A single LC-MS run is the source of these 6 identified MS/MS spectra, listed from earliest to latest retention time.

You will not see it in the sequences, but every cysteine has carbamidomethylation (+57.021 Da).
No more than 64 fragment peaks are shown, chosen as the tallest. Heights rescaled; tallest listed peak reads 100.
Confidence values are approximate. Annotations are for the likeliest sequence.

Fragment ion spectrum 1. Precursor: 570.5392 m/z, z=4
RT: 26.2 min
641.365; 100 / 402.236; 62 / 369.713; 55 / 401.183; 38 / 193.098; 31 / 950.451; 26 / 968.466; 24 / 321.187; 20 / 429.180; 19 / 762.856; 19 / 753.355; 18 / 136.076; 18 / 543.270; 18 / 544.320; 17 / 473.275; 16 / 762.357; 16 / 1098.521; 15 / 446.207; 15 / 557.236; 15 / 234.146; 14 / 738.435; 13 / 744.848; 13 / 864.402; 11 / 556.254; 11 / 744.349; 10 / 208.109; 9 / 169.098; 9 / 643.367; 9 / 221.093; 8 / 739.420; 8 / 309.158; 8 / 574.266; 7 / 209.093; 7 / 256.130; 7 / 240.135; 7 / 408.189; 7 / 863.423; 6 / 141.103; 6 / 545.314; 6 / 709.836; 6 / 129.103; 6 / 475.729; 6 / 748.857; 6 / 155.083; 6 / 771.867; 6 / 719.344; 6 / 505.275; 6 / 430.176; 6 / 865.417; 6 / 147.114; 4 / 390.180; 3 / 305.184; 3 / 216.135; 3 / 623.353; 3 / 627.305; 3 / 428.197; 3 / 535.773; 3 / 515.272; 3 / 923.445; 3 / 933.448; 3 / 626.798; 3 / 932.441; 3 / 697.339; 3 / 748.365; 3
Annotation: 129.103 (y1-H2O), 136.076 (imm Y), 141.103 (internal PA-CO), 147.114 (y1), 155.083 (internal PG), 169.098 (internal PA), 193.098 (internal GY-CO), 208.109 (b2-H2O), 209.093 (b2-NH3), 216.135 (y2-H2O), 221.093 (internal GY), 234.146 (y2), 240.135 (internal PAA), 256.130 (internal PAS), 305.184 (y3), 309.158 (internal PPN), 321.187 (y7^2), 369.713 (y8^2), 402.236 (y4), 428.197 (b4-H2O), 429.180 (b4-NH3), 446.207 (b4), 473.275 (y5), 505.275 (y11^2), 543.270 (internal PPNPH), 556.254 (b5-H2O), 557.236 (b5-NH3), 574.266 (b5), 623.353 (y7-H2O), 626.798 (b12-H2O^2), 627.305 (b12-H2O^2 isotope), 641.365 (y7), 762.357 (b15-H2O^2), 762.856 (b15-NH3^2), 864.402 (b8-H2O), 1098.521 (b10-H2O)
Candidate: QPGYQPPNPHPGPSSPPAAPASK
How sure: very high, 99%
Chemical formula: C102H151N29O31 | Matched intensity: 68%

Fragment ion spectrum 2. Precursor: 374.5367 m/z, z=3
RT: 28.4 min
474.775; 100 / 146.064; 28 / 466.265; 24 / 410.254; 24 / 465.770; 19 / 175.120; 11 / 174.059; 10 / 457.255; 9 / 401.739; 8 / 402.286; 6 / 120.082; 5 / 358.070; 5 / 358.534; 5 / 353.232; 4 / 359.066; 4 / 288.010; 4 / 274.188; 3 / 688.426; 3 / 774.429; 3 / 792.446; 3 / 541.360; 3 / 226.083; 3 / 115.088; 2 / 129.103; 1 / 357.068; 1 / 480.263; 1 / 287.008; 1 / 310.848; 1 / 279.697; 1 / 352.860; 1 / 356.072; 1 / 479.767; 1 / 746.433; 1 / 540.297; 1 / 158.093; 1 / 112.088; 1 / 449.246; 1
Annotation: 112.088 (imm R-NH3), 120.082 (imm F), 146.064 (a1), 158.093 (y1-NH3), 174.059 (b1), 175.120 (y1), 274.188 (y2), 279.697 (y4^2), 353.232 (y5^2), 401.739 (y6-NH3^2), 402.286 (y3), 410.254 (y6^2), 465.770 (y7-H2O^2), 466.265 (y7-NH3^2), 474.775 (y7^2), 541.360 (y4-NH3), 688.426 (y5-NH3)
Candidate: (ac)-MENFRKVR
How sure: very high, 99%
Chemical formula: C48H80N16O13S | Matched intensity: 83%

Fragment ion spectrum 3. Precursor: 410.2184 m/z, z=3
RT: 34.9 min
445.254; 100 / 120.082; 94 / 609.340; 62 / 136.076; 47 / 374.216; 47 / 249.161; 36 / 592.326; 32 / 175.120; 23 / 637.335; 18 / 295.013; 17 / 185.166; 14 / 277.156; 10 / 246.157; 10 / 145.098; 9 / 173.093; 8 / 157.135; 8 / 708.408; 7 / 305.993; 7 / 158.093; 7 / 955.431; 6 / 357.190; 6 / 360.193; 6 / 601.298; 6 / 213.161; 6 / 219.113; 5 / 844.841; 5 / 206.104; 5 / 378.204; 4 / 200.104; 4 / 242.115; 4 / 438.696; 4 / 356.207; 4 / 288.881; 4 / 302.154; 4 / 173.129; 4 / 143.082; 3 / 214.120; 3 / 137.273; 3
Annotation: 120.082 (imm F), 136.076 (imm Y), 145.098 (internal TA-CO), 158.093 (y1-NH3), 173.093 (internal TA), 175.120 (y1), 200.104 (internal AQ), 219.113 (internal FA), 246.157 (y2), 249.161 (a2), 277.156 (b2), 356.207 (y3-H2O), 357.190 (y3-NH3), 360.193 (b3-H2O), 374.216 (y3), 378.204 (b3), 445.254 (y4), 592.326 (y5)
Candidate: YITASTFAQAR
How sure: very high, 99%
Chemical formula: C55H85N15O17 | Matched intensity: 70%

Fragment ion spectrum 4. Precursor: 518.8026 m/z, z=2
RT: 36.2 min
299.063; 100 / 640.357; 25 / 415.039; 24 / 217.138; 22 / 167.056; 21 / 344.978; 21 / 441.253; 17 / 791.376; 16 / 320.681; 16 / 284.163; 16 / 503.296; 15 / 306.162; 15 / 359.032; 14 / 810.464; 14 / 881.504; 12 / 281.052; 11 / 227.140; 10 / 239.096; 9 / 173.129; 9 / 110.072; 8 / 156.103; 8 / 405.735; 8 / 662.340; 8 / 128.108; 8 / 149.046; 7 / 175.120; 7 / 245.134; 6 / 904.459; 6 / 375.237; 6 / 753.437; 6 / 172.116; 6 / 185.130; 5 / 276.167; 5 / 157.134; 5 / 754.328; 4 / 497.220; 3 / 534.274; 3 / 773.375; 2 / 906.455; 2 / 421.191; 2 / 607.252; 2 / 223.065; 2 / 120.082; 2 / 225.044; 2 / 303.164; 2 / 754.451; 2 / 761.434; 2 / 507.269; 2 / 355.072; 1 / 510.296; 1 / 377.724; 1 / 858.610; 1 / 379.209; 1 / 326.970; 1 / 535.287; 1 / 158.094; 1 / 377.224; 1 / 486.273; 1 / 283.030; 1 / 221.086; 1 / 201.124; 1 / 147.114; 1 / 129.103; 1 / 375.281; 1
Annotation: 110.072 (imm H), 128.108 (a1), 156.103 (b1), 158.094 (y1-NH3), 175.120 (y1), 227.140 (b2), 276.167 (y2), 284.163 (b3), 320.681 (y5^2), 375.237 (y3), 377.224 (y6^2), 379.209 (internal LHQ), 405.735 (y7^2), 441.253 (y8^2), 486.273 (y4-NH3), 503.296 (y4), 640.357 (y5), 753.437 (y6), 761.434 (b7), 810.464 (y7), 881.504 (y8)
Candidate: (ac)-LAGLHQVTR
How sure: very high, 99%
Chemical formula: C45H77N15O13 | Matched intensity: 35%

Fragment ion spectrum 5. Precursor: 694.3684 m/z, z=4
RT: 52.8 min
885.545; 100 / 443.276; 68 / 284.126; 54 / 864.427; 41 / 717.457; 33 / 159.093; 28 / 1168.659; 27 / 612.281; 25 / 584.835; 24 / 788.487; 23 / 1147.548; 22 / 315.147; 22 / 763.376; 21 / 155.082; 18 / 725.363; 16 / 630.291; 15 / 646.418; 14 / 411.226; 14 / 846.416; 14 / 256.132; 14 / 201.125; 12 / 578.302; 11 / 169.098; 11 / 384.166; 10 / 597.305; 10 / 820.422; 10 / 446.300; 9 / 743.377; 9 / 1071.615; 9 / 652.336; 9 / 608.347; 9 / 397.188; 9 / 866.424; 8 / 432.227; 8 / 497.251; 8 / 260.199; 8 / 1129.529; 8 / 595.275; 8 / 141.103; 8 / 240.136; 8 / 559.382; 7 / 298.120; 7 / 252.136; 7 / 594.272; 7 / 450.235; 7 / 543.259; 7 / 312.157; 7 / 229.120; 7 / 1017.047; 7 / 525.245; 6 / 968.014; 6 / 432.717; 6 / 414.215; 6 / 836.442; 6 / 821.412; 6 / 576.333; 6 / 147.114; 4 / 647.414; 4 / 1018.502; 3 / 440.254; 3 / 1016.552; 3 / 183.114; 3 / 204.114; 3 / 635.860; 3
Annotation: 141.103 (internal PA-CO), 147.114 (y1), 155.082 (internal PG), 159.093 (imm W), 169.098 (internal PA), 201.125 (a2), 229.120 (b2), 240.136 (internal PAA), 252.136 (internal PPG), 256.132 (internal GPT), 260.199 (y2), 284.126 (internal PGE), 315.147 (internal WQ), 397.188 (b3-H2O), 414.215 (internal VWQ), 440.254 (internal PAASL), 443.276 (y9^2), 446.300 (y4), 450.235 (internal PPGPT), 525.245 (b4-H2O), 543.259 (b4), 559.382 (y5), 584.835 (y12^2), 612.281 (b5-H2O), 630.291 (b5), 646.418 (y6), 717.457 (y7), 725.363 (b6-H2O), 743.377 (b6), 788.487 (y8), 885.545 (y9), 968.014 (y20^2), 1016.552 (y21^2), 1017.047 (y21^2 isotope), 1071.615 (y11), 1168.659 (y12)
Candidate: EVWQSLPPGPTQGQTPGEPAASLSVLK
How sure: very high, 99%
Chemical formula: C124H196N32O40 | Matched intensity: 70%

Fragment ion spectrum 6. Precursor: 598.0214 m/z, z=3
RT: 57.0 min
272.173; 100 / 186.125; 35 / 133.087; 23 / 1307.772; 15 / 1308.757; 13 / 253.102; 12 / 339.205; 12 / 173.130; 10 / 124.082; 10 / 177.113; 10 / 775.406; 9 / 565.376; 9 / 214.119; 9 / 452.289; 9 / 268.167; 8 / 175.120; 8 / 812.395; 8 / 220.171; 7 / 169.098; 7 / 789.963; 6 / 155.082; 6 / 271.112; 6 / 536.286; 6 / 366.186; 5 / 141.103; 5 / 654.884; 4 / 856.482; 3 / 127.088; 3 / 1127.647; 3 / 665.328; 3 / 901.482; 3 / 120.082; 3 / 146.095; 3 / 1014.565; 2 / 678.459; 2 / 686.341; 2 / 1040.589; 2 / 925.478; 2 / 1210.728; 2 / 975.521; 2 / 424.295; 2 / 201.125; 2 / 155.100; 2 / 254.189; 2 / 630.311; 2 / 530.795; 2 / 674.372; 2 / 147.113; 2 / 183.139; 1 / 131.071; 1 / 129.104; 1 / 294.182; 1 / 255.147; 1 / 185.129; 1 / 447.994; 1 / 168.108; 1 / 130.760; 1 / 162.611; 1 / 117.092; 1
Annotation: 127.088 (internal PG-CO), 155.082 (internal PG), 173.130 (internal LS-CO), 175.120 (y1), 185.129 (internal LA), 186.125 (a2), 201.125 (internal LS), 214.119 (b2), 255.147 (y2-NH3), 268.167 (internal PGL), 272.173 (y2), 339.205 (internal PGLA), 452.289 (internal PGLAI), 565.376 (internal PGLAIL), 686.341 (y6), 789.963 (y15^2), 901.482 (y8), 1014.565 (y9), 1127.647 (y10)
Candidate: NVPGLAILLSKDALDPR
How sure: high, 90%
Chemical formula: C80H138N22O24 | Matched intensity: 56%

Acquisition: Organism of origin: Homo sapiens. Proteolytic enzyme: trypsin. Peptides were fragmented with HCD.